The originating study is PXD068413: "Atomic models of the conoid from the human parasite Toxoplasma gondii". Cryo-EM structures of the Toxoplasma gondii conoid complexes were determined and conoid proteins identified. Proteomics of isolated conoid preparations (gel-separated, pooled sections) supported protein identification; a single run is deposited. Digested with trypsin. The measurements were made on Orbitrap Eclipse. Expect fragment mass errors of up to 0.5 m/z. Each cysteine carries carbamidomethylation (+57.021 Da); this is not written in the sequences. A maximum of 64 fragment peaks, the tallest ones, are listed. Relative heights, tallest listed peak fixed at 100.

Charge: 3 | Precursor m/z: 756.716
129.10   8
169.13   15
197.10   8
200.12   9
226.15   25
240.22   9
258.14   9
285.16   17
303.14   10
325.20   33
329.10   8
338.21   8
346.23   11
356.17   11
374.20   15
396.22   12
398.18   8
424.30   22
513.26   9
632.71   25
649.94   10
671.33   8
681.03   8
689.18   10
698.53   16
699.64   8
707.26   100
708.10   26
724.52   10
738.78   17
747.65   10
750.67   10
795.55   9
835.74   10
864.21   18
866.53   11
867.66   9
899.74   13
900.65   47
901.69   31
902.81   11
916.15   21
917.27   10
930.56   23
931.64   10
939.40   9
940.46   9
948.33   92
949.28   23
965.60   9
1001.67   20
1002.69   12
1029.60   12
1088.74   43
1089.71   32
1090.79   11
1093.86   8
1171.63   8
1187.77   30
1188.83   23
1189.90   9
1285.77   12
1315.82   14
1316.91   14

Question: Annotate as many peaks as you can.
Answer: 948.33 (y18(2+)), 930.56 (y7), 864.21 (y16(2+)), 285.16 (b4-18), 374.20 (b5), 899.74 (y17(2+)), 1285.77 (y11), 1029.60 (y8), 356.17 (b5-18), 303.14 (b4), 689.18 (y5), 931.64 (y7 iso1), 835.74 (y15(2+)), 671.33 (y5-18), 1171.63 (y10), 129.10 (y1-18), 329.10 (b9(2+))

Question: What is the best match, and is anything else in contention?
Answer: ASSGAPAGGLTLNAAVLQEEM[Oxidation]HK
Match probability: 99%

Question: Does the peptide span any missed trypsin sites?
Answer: No missed cleavages.

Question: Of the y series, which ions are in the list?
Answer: y5, y7, y8, y10, y11, y15, y16, y17 and y18.

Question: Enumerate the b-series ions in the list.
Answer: b4, b5 and b9.

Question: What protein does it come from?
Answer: Uncharacterized protein (TGME49_209700, S8FET7), residues 113 to 135.